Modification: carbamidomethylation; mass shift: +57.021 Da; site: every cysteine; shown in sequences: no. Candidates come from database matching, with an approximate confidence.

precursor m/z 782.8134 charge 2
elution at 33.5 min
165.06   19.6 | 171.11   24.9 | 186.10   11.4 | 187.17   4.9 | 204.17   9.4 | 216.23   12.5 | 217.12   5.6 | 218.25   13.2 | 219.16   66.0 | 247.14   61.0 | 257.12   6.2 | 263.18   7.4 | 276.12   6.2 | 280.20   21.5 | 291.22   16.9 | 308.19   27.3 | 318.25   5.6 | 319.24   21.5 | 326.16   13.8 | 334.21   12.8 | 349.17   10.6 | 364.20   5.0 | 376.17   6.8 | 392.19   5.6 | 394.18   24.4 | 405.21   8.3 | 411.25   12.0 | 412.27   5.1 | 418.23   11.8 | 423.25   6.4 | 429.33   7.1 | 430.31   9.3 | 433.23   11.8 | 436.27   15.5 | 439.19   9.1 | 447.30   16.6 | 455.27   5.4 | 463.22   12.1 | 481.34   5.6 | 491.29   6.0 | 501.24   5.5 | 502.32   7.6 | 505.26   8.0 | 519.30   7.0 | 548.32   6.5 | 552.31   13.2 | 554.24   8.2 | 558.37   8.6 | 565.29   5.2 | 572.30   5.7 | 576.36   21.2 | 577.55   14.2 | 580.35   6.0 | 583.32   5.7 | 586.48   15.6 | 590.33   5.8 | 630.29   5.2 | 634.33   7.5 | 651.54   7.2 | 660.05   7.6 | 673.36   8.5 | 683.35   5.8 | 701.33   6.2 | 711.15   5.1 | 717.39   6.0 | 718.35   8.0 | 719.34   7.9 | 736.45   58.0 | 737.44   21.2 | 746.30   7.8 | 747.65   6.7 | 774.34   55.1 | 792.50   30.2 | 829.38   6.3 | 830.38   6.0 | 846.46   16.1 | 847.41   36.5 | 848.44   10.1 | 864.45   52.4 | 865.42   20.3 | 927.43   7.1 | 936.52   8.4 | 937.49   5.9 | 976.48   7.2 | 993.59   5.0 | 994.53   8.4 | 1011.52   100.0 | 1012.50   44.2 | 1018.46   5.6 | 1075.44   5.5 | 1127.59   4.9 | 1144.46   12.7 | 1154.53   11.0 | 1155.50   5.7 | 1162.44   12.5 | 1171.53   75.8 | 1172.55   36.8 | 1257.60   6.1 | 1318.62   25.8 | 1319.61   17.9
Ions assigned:
* 218.25 = y2
* 219.16 = a2
* 247.14 = b2
* 319.24 = y3
* 376.17 = b3-H2O
* 394.18 = b3
* 429.33 = y4-H2O
* 430.31 = y4-NH3
* 447.30 = y4
* 554.24 = b4
* 558.37 = y5-H2O
* 576.36 = y5
* 586.48 = y9 2+
* 673.36 = a5
* 683.35 = b5-H2O
* 701.33 = b5
* 718.35 = y6-H2O
* 736.45 = y6
* 737.44 = y6 13C
* 829.38 = b6
* 846.46 = y7-H2O
* 847.41 = y7-NH3
* 848.44 = y7-NH3 13C
* 864.45 = y7
* 865.42 = y7 13C
* 993.59 = y8-H2O
* 994.53 = y8-NH3
* 1011.52 = y8
* 1012.50 = y8 13C
* 1154.53 = y9-NH3
* 1155.50 = y9-NH3 13C
* 1171.53 = y9
* 1172.55 = y9 13C
* 1318.62 = y10
* 1319.61 = y10 13C
ID: DMFCFQCEQTAK (confidence 99%)
Formula: C65H97N17O22S3
Calculated mass: 1563.6156 Da
Precursor mass error: -2.2 ppm
Bonds covered: 9 of 11
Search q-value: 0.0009

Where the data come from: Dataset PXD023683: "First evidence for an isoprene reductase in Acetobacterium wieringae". Recorded for this sample: organism: enrichment culture (Acetobacterium wieringae and Comamonas sp.); material: cells; medium: H2/bicarbonate minimal medium; treatment: isoprene; time: 10 days. The sample was digested using trypsin. Run on Orbitrap Fusion Lumos, fragmented with HCD. Fragments were measured at unit resolution, so match them within 0.5 m/z.